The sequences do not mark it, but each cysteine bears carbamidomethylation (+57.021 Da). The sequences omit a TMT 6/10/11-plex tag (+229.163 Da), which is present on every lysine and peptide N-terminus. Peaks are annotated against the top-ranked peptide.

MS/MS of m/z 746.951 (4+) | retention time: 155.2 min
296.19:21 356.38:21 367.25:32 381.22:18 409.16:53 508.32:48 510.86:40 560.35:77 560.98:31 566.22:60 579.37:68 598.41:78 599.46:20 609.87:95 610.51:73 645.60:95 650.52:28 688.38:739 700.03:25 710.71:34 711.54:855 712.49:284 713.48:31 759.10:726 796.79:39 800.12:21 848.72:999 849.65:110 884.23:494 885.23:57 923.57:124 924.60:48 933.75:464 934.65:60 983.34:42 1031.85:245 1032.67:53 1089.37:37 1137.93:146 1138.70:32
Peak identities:
y9²⁺ 650.52
y10²⁺ 700.03
y12²⁺ 800.12
y13²⁺ 848.72
y13³⁺ 566.22
y14²⁺ 884.23
y15²⁺ 933.75
y16²⁺ 983.34
y17²⁺ 1031.85
y17³⁺ 688.38
y18²⁺ 1089.37
y19²⁺ 1137.93
y19³⁺ 759.10
b4 598.41
b5 711.54
b7 923.57
b10²⁺ 609.87
b11²⁺ 645.60
b4 M+1 599.46
b5 M+1 712.49
b7 M+1 924.60
Proposed peptides:
- LAAIIPDPVVAPSIVPVLKDEVDR [90%]
Monoisotopic mass: 2983.7727 Da | Intensity explained: 86% | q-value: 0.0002 | Protein match: Cleavage stimulation factor subunit 3 (CSTF3, Q12996) | Position in protein: 554-577 | Neutral mass: 2983.775 Da

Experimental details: The sample was obtained from Homo sapiens. Conditions of this sample: fraction: 2. Digestion: trypsin. Acquisition: CID on Orbitrap Fusion Lumos. The fragment scans are low resolution (about ±0.5 m/z).